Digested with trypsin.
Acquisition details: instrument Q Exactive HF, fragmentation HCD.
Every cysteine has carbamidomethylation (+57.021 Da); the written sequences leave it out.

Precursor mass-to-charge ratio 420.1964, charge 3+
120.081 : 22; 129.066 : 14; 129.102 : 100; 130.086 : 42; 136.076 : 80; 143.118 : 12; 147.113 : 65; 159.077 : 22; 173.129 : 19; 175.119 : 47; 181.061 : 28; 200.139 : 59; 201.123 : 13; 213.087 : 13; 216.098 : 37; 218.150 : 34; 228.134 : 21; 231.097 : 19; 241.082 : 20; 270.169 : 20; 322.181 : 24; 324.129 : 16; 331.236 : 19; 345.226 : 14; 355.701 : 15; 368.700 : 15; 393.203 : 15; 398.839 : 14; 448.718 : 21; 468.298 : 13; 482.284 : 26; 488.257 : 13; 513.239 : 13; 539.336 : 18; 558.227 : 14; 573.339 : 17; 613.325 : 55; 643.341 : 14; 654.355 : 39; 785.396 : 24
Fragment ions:
147.11: y1
218.15: y2
331.24: y3
468.30: y4
539.34: y5
270.17: y5^2
654.36: y6
785.40: y7
393.20: y7^2
216.10: b2
129.10: y1-H2O
130.09: y1-NH3
200.14: y2-H2O
201.12: y2-NH3
448.72: y8-H2O^2
513.24: y9-H2O^2
324.13: internal DAH
Match: SQEEMDAHLAK 85%; or SQEEMDAHIAK 15%
These differ only by I and L, which have the same mass.
Mods: none
Monoisotopic mass: 1257.5660 Da
Mass error: +1.1 ppm
Share of listed intensity explained: 51%
Backbone bonds with an ion: 8 of 10
Neutral mass: 1257.567 Da